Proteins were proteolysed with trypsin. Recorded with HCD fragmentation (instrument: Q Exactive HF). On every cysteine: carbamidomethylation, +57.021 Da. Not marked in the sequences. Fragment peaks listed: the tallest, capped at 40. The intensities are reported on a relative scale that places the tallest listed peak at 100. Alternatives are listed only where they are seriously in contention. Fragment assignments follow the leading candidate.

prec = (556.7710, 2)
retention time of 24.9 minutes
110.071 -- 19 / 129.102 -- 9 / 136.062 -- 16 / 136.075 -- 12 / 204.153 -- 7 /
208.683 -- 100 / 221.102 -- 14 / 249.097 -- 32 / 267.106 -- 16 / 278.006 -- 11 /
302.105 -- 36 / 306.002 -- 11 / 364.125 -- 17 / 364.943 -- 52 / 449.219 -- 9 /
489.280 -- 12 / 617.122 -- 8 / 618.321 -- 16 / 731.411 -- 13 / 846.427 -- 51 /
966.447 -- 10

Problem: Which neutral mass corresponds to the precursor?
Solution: A neutral mass of 1111.527 Da follows from (m/z − 1.00728) × 2.

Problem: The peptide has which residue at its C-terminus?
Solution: Arginine (R).

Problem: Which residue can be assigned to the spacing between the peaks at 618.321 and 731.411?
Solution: They sit 113.090 apart, and that matches leucine or isoleucine (L/I) (residue mass 113.084).

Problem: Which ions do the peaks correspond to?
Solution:
489.280	y4
618.321	y5
731.411	y6
846.427	y7
267.106	b2
966.447	y8-NH3
249.097	b2-H2O
364.125	b3-H2O
110.071	immonium H

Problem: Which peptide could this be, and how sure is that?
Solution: {"EHDLEVQSR": "99%"}